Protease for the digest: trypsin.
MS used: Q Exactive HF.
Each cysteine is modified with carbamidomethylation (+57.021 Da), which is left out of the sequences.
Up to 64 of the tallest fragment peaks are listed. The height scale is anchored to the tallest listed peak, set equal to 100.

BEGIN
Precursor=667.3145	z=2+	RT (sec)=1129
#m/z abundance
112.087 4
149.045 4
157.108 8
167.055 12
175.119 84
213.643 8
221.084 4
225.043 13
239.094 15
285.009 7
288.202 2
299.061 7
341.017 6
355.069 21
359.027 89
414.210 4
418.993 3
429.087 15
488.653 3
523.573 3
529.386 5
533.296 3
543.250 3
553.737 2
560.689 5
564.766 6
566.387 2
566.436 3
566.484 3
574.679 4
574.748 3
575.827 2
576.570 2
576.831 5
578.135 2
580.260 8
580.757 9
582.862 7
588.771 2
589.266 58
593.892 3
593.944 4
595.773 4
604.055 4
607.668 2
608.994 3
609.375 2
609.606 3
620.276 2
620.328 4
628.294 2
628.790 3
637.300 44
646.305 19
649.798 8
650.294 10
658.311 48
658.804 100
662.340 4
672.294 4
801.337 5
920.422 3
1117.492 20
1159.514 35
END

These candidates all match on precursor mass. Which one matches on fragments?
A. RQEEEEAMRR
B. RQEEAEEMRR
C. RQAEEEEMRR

A, peptide RQEEEEAMRR. The b and y ion matches total 11 for A, 7 for B and 4 for C.

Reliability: very strong, 99%
Ion assignments: immonium R-NH3 (112.087), y(1)-H2O (157.108), y(1) (175.119), b(3) (414.210), y(4) (533.296), b(4) (543.250), b(9)(2+) (580.260), y(9)-NH3(2+) (580.757), y(9)(2+) (589.266), precursor-H2O(2+) (658.311), precursor-NH3(2+) (658.804), y(5) (662.340), b(5) (672.294), b(6) (801.337), y(7) (920.422), b(9) (1159.514)